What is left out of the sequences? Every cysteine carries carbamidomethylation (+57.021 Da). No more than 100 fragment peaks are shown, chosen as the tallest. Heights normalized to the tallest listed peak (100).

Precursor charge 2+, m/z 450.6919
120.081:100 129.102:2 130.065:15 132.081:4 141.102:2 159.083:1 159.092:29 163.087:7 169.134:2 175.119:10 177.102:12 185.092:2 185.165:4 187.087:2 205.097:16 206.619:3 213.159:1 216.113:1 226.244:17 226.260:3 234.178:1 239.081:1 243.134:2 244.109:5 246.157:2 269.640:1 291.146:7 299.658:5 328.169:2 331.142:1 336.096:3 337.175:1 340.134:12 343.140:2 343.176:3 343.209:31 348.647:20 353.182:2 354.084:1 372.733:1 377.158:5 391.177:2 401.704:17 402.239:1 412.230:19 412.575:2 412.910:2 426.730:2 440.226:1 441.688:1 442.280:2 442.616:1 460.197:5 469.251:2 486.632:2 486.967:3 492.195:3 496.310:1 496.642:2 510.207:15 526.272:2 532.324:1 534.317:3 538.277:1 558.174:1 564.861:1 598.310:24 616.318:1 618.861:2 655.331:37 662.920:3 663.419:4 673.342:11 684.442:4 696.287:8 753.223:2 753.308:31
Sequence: FGWS[+79.9663]PAR (99%)
PTMs: phosphorylation on S4
Error: +0.2 ppm
Backbone bonds with an ion: 6 of 6
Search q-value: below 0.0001
Protein: AT3g18560/K24M9_5 (At3g18560, Q9LII3)
Taxon: Arabidopsis thaliana
Measured neutral mass: 899.369 Da
Order not shown by the fragments: none
Marked peaks:
| m/z | ion |
|---|---|
| 120.081 | imm(F) |
| 159.092 | imm(W) |
| 175.119 | y1 |
| 177.102 | a2 |
| 187.087 | b2-18 |
| 205.097 | b2 |
| 206.619 | y4-98(2+) |
| 216.113 | GW-28 internal |
| 244.109 | GW internal |
| 246.157 | y2 |
| 299.658 | y5-98(2+) |
| 328.169 | y6-98(2+) |
| 336.096 | S[+79.9663]PA internal |
| 340.134 | y5-17(2+) |
| 343.209 | y3 |
| 348.647 | y5(2+) |
| 354.084 | WS[+79.9663] internal |
| 377.158 | y6(2+) |
| 391.177 | b3 |
| 401.704 | parent-98(2+) |
| 412.230 | y4-98 |
| 441.688 | parent-18(2+) |
| 460.197 | b4-98 |
| 492.195 | y4-18 |
| 510.207 | y4 |
| 558.174 | b4 |
| 598.310 | y5-98 |
| 655.331 | y6-98 |
| 696.287 | y5 |
| 753.308 | y6 |

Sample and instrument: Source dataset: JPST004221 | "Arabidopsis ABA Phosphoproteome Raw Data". Organism of origin: Arabidopsis thaliana. Recorded for this sample: strain: Col-0; genotype: wild type; material: shoot; treatment: abscisic acid (ABA); dose: 50 µM; time: 90 min; extract: phosphopeptide enrichment (HAMMOC). The digesting enzyme was trypsin. The peptide ions were fragmented by HCD; the mass spectrometer was Q Exactive.